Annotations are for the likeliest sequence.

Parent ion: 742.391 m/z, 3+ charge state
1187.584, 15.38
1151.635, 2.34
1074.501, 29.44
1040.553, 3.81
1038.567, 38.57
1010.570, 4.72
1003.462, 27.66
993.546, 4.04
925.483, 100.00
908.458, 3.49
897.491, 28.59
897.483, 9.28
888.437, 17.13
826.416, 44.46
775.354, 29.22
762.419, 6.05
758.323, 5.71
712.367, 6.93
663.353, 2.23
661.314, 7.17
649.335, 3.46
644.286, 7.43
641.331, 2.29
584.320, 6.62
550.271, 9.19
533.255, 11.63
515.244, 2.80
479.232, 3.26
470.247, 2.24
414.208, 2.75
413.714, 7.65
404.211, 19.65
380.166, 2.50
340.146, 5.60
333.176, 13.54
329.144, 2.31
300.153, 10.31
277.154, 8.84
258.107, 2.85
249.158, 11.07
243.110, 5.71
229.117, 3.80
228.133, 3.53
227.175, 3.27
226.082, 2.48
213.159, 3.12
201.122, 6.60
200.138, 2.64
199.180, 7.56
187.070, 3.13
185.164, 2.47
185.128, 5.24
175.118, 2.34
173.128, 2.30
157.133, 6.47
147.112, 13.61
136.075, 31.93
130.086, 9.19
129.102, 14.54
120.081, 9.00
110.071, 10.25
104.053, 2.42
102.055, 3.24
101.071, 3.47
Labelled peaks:
147.11,y1+
333.18,y3+
404.21,y4+
533.26,y5+
661.31,y6+
775.35,y7+
888.44,y8+
1003.46,y9+
1074.50,y10+
1187.58,y11+
277.15,b2+
584.32,b5+
641.33,b6+
712.37,b7+
826.42,b8+
413.71,b8++
925.48,b9+
1038.57,b10+
129.10,y1-H2O+
130.09,y1-NH3+
515.24,y5-H2O+
644.29,y6-NH3+
758.32,y7-NH3+
908.46,b9-NH3+
249.16,a2+
897.49,a9+
1010.57,a10+
157.13,internal IA-CO
185.13,internal IA
185.16,internal LV-CO
187.07,internal AD
199.18,internal II-CO
200.14,internal LN-CO
201.12,internal DL-CO
213.16,internal LV
227.18,internal II
228.13,internal LN
229.12,internal DL
243.11,internal NQ
258.11,internal QE
300.15,internal IAD
329.14,internal QEA
380.17,internal HGAN
101.07,imm. Q
102.06,imm. E
110.07,imm. H
136.08,imm. Y
Assignment: YLVAHGANVIIADLNQEAGEK - confident, 99%
Mods: none
Formula: C98H157N27O32
Calculated mass: 2224.1488 Da
Intensity explained: 89%
Bonds covered: 16 of 20
Observed mass: 2224.151 Da
Stretches of unproven order: Y1-L2, V3-H5, G19-E20

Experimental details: Digestion enzyme: trypsin. MS instrument: Q Exactive. Where isotope peaks gave a fragment's charge, it was converted to its singly charged m/z.